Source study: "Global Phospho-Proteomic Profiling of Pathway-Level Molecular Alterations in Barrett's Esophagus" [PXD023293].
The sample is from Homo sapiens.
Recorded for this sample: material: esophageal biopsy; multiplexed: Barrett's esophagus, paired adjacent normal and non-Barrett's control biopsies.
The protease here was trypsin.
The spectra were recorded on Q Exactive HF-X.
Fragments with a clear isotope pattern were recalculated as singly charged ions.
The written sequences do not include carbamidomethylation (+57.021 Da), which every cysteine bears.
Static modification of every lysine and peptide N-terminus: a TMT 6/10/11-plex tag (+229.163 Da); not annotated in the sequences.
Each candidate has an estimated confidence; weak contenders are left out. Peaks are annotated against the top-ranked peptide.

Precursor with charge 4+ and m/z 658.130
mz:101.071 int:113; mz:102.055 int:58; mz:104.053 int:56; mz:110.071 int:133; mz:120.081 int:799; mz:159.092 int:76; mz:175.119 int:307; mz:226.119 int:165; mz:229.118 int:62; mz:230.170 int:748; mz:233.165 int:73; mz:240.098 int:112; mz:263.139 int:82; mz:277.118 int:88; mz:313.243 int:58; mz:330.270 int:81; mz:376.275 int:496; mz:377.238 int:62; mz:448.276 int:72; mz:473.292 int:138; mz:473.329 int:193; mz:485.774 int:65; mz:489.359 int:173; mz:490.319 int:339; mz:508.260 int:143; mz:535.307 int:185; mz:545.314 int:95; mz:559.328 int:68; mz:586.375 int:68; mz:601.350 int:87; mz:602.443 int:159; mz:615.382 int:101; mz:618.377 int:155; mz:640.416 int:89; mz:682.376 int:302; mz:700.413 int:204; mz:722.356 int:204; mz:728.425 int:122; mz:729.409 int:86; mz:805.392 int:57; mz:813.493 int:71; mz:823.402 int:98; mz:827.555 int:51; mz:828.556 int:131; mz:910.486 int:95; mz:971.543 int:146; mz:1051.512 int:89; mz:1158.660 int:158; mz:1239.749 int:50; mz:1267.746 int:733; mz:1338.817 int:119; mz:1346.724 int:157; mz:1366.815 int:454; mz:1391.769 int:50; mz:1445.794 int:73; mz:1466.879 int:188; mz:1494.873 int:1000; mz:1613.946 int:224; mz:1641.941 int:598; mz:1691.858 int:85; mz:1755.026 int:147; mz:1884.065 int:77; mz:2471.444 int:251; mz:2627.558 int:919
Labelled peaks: 376.275 y1, 490.319 y2, 618.377 y3, 377.238 b1, 448.276 b2, 535.307 b3, 682.376 b4, 910.486 b6, 1267.746 b7, 1366.815 b8, 1494.873 b9, 1641.941 b10, 1755.026 b11, 1884.065 b12, 473.292 y2-17, 601.350 y3-17, 728.425 y4-18, 729.409 y4-17, 971.543 y6-17, 485.774 y6-18^2, 1239.749 a7, 1338.817 a8, 1466.879 a9, 1613.946 a10, 229.118 internal ID, 586.375 internal IDK, 101.071 Q immonium, 102.055 E immonium, 120.081 F immonium, 230.170 tag ion
Candidate sequences:
1) FASFIDKVQFLEQQNK | 0.99
PTMs: only the fixed ones
Formula: C114[13C]12H196N25[15N]3O32
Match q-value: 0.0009
From protein: Keratin, type II cytoskeletal 4 (KRT4, P19013)
Species: Homo sapiens
Order taken from the database: I5-D6